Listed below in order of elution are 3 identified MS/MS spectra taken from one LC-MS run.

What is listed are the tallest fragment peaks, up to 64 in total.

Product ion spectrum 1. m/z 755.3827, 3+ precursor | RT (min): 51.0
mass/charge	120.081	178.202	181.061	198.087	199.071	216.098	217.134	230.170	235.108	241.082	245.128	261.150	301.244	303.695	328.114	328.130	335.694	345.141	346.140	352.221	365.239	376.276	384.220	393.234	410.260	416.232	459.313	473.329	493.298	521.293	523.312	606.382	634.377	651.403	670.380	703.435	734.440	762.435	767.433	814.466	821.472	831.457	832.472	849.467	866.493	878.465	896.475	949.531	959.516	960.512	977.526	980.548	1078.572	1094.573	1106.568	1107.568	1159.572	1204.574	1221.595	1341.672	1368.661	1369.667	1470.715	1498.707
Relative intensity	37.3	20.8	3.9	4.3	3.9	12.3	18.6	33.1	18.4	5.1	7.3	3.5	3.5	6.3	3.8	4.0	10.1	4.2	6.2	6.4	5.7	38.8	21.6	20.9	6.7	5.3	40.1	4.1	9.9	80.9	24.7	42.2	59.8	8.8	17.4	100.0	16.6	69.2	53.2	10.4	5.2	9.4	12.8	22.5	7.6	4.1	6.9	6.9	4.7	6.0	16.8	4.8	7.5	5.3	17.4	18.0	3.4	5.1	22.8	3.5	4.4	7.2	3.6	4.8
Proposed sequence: (tmt)-YQLQSQEN(deam)FEPFM(ox)K(tmt) (0.98)
Marked peaks:
y4-CH4SO+: 703.435
b2+: 521.293
b4+: 762.435
b3+: 634.377
y4+: 767.433
a3+: 606.382
y2-CH4SO+: 459.313
y1+: 376.276
imm. F: 120.081
whole tag: 230.170
y2+: 523.312
b8+: 1221.595
b5+: 849.467
y4++: 384.220
b1+: 393.234
int(PF-CO): 217.134
b7+ iso1: 1107.568
y3+: 670.380
b7+: 1106.568
b6+: 977.526
a4+: 734.440
y5-CH4SO+: 832.472
int(QS): 216.098
y3++: 335.694
a2+: 493.298
b5-H2O+: 831.457
a7+: 1078.572
int(PF): 245.128
b9+ iso1: 1369.667
a6+: 949.531
y5+: 896.475
y4-CH4SO++: 352.221
y3-CH4SO++: 303.695
a1+: 365.239
y7-CH4SO+: 1094.573
a5+: 821.472
b8-NH3+: 1204.574
b6-H2O+: 959.516
b9+: 1368.661
int(QS-H2O): 198.087
int(SQE): 345.141
y5-H2O+: 878.465

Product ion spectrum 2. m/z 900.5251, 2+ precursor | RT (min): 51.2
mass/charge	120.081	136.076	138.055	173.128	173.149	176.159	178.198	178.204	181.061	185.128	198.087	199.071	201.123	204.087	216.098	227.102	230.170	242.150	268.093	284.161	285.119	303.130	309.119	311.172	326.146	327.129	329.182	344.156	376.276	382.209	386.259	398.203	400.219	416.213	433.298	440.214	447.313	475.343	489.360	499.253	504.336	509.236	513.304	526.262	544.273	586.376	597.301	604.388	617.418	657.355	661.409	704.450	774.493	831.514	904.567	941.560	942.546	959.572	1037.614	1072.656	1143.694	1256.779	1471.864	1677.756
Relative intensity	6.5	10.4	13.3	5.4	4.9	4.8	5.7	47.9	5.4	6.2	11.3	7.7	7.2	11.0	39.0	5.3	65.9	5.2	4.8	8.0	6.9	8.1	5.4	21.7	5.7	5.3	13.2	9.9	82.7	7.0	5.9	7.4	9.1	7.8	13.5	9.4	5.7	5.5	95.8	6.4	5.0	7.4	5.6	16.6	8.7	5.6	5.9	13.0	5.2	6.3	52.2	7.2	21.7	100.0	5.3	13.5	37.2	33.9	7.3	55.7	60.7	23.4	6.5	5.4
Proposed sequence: LSQSQLALQGLGDLK(tmt) (0.99)
Marked peaks:
y6+: 831.514
y2+: 489.360
y1+: 376.276
whole tag: 230.170
y9+: 1143.694
y8+: 1072.656
y4+: 661.409
int(SQ): 216.098
y7-NH3+: 942.546
y7+: 959.572
y10+: 1256.779
b3-H2O+: 311.172
y5+: 774.493
b5-H2O+: 526.262
y7-H2O+: 941.560
b3+: 329.182
y3+: 604.388
int(SQ-H2O): 198.087
int(QSQ): 344.156
int(SQLA): 400.219
b5+: 544.273
int(SQS): 303.130
b4+: 416.213
b4-H2O+: 398.203
b2+: 201.123
int(SQS-H2O): 285.119
y12+: 1471.864
b6+: 657.355
int(LA): 185.128
int(QSQ-H2O): 326.146
y3-H2O+: 586.376
a2+: 173.128
int(QL): 242.150

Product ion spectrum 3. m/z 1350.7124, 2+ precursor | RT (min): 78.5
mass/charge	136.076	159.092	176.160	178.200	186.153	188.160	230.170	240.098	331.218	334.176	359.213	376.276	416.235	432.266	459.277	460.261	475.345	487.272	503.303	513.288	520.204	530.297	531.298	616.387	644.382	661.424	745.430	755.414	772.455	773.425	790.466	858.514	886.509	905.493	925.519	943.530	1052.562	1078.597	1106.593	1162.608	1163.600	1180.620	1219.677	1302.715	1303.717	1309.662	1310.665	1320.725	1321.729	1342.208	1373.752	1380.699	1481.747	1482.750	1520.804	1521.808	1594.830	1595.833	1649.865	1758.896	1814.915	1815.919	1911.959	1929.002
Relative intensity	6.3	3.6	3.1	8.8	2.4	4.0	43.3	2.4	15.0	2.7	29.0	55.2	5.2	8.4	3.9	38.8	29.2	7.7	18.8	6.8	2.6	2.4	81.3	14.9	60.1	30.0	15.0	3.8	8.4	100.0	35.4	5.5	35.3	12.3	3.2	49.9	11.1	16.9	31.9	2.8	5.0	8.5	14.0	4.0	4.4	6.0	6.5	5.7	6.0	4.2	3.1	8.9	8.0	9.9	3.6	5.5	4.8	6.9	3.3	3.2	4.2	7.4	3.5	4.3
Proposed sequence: (tmt)-ETAIELGYLTAEQFDEWVK(tmt) (0.99)
Marked peaks:
b5+: 773.425
b3+: 531.298
b4+: 644.382
y1+: 376.276
b7+: 943.530
whole tag: 230.170
b2+: 460.261
y4+: 790.466
b6+: 886.509
b8+: 1106.593
y3+: 661.424
y2+: 475.345
b1+: 359.213
a3+: 503.303
a8+: 1078.597
a1+: 331.218
a5+: 745.430
a4+: 616.387
b9+: 1219.677
y5+: 905.493
y6+: 1052.562
y10+ iso1: 1482.750
y9+: 1380.699
y7+: 1180.620
y4-H2O+: 772.455
a2+: 432.266
y10+: 1481.747
y13+ iso1: 1815.919
y11+ iso1: 1595.833
b3-H2O+: 513.288
y8+ iso1: 1310.665
imm. Y: 136.076
y8+: 1309.662
b10+ iso1: 1321.729
b10+: 1320.725
a6+: 858.514
b12+ iso1: 1521.808
y7-NH3+: 1163.600
y11+: 1594.830
b10-H2O+ iso1: 1303.717
prec-NH3++: 1342.208
y13+: 1814.915
b10-H2O+: 1302.715
b5-H2O+: 755.414
imm. W: 159.092
b12+: 1520.804
b7-H2O+: 925.519
b11-H2O+: 1373.752
y7-H2O+: 1162.608
int(LGY): 334.176
int(EQFD): 520.204

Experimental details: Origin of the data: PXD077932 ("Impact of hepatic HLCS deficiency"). Sampled organism(s): Mus musculus. Study of how liver-specific loss of the biotin ligase Hlcs, which removes all biotin-dependent carboxylation, changes the liver proteome. Livers of 24 h fasted Hlcs floxed mice injected with eGFP (control) or iCre virus were pooled in one TMT 10-plex set and fractionated into 24 fractions. Recorded for this sample: run type: fraction series; material: liver; genotype: Hlcs floxed; time: 24 h fasted; tmt mix: eGFP-injected control and iCre-injected Hlcs liver knockout; fraction: 2. Peptides were produced with trypsin as the protease. Spectra were acquired by HCD fragmentation; the instrument was Orbitrap Fusion Lumos.